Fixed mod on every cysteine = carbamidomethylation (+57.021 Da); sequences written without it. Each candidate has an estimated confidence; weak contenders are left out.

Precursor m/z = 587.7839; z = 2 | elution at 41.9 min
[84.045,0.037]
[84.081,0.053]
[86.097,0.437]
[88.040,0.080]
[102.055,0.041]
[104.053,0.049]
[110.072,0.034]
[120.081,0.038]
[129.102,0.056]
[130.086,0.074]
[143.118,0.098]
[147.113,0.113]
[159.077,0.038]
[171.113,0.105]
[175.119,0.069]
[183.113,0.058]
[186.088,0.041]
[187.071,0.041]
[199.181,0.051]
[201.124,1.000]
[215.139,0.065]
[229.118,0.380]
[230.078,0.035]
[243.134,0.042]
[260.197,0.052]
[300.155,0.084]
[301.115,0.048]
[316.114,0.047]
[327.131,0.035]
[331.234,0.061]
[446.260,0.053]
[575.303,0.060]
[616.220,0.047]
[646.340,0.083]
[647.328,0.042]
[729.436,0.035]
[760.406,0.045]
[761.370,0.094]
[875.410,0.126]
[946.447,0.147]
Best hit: DLANDAEDAIK
Confidence: 99%
Precursor error: +1.6 ppm | Explained intensity: 80% | Bond coverage: 9 of 10 | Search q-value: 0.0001
What each peak is:
84.045  imm E-H2O
84.081  imm K-NH3
86.097  imm L/I
88.040  a1
102.055  imm E
129.102  y1-H2O
130.086  y1-NH3
147.113  y1
159.077  internal-DA-CO
186.088  internal-AN
187.071  internal-DA
201.124  a2
229.118  b2
230.078  internal-ND
260.197  y2
300.155  b3
301.115  internal-AND
316.114  internal-DAE
331.234  y3
446.260  y4
575.303  y5
646.340  y6
761.370  y7
875.410  y8
946.447  y9

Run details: Digestion of the proteins employed trypsin. Peptide fragmentation: HCD.